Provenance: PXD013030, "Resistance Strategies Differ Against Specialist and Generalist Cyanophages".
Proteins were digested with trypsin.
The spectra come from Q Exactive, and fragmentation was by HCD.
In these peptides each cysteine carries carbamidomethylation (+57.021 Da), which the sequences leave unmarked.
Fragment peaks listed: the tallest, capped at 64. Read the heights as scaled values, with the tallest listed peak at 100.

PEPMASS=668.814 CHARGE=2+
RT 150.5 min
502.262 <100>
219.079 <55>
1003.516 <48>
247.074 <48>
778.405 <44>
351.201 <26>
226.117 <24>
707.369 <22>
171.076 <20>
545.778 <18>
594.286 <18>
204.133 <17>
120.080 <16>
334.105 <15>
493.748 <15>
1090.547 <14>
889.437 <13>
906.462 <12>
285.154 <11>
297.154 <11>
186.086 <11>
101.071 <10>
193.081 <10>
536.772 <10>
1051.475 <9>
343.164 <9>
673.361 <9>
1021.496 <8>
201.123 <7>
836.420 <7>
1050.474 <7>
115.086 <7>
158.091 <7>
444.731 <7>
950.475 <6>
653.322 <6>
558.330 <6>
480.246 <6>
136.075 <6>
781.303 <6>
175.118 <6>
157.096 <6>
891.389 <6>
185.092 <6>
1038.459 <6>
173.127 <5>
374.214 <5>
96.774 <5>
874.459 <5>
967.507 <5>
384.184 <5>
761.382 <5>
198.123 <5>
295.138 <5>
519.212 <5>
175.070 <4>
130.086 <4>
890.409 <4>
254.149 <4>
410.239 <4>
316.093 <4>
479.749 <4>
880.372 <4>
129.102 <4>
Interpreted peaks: nothing assigned
Sequences that fit: unassigned
Precursor neutral mass: 1335.613 Da